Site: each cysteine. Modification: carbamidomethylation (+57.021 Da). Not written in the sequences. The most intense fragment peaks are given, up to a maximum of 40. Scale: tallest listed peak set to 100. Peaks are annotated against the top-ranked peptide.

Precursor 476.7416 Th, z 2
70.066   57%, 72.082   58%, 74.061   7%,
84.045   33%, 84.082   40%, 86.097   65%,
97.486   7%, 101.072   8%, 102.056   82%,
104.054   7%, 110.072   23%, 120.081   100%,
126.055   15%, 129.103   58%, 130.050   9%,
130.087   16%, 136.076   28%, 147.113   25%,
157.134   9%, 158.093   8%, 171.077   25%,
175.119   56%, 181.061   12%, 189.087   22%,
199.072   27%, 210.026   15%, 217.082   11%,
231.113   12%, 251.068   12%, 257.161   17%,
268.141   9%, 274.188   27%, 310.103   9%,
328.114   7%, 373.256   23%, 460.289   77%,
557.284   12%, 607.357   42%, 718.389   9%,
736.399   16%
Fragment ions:
- imm(V), 72.082
- imm(E-H2O), 84.045
- a1, 102.056
- imm(F), 120.081
- y1-NH3, 158.093
- y1, 175.119
- a2, 189.087
- b2-H2O, 199.072
- b2, 217.082
- y2-NH3, 257.161
- y2, 274.188
- b3-H2O, 328.114
- y3, 373.256
- y4, 460.289
- y5, 607.357
- y6-H2O, 718.389
- y6, 736.399
Leading candidate: ESEFSVVR
P(correct): 0.99
Modified residues: none
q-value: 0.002
Precursor neutral mass: 951.469 Da
Order not fixed by the main ion series: E1-S2

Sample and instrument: The enzyme used for digestion was trypsin. Note that the data were acquired on Q Exactive with HCD fragmentation.